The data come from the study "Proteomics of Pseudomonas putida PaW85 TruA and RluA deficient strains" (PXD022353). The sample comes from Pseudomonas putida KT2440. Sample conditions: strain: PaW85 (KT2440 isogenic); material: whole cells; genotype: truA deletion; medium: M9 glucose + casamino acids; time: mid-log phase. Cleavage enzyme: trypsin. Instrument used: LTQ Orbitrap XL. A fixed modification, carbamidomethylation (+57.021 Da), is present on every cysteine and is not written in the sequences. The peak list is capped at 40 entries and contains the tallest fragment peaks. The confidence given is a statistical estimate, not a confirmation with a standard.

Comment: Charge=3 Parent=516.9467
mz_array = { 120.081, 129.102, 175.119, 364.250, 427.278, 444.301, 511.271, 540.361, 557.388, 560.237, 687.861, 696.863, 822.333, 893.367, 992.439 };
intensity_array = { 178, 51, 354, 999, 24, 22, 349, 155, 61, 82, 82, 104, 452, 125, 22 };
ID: RCGWFDAVILRR (secure, 99%)
PTMs: only the fixed ones
Chemical formula: C69H109N23O16S
Theoretical neutral mass: 1547.8143 Da
Error: +2.5 ppm
Matched intensity: 98%
Bonds covered: 7 of 11
Protein: Adenylosuccinate synthetase (purA, Q88DD8)
Location: 307-318
Protein's organism: Pseudomonas putida
Neutral mass: 1547.818 Da
Explained peaks: imm. F = 120.081; y1 = 175.119; y6^2+ = 364.250; y3-NH3 = 427.278; y3 = 444.301; precursor-NH3^3+ = 511.271; y4-NH3 = 540.361; y4 = 557.388; b4 = 560.237; b11^2+ = 687.861; y11^2+ = 696.863; b6 = 822.333; b7 = 893.367; b8 = 992.439